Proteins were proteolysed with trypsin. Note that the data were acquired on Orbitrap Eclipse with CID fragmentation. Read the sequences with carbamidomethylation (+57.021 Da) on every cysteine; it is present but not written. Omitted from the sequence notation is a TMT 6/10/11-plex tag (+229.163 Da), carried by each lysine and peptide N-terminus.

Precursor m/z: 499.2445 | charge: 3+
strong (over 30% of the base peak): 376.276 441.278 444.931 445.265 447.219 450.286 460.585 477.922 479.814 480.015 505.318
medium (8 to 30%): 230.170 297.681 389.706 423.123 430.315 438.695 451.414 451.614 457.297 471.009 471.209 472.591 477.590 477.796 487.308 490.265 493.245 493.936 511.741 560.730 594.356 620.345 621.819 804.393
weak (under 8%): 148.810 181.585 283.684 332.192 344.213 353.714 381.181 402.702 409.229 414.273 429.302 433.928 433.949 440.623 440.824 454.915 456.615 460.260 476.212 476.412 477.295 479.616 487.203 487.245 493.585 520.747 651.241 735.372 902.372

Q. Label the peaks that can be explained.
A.
m/z 376.276: y1+
m/z 505.318: y2+
m/z 620.345: y3+
m/z 735.372: y4+
m/z 902.372: y5+
m/z 344.213: b1+
m/z 457.297: b2+
m/z 594.356: b3+
m/z 297.681: b3++
m/z 381.181: b4++
m/z 438.695: b5++
m/z 560.730: b7++
m/z 487.308: y2-H2O+
m/z 804.393: y5-H3PO4+
m/z 402.702: y5-H3PO4++
m/z 332.192: b4-H3PO4++
m/z 389.706: b5-H3PO4++
m/z 447.219: b6-H3PO4++
m/z 487.203: b6-H2O++
m/z 511.741: b7-H3PO4++
m/z 429.302: a2+
m/z 493.245: p-H2O+++
m/z 230.170: whole tag

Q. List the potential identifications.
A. NIHS(ph)DDEK (very strong, 99%)

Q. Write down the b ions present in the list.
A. b1, b2, b3, b4, b5 and b7.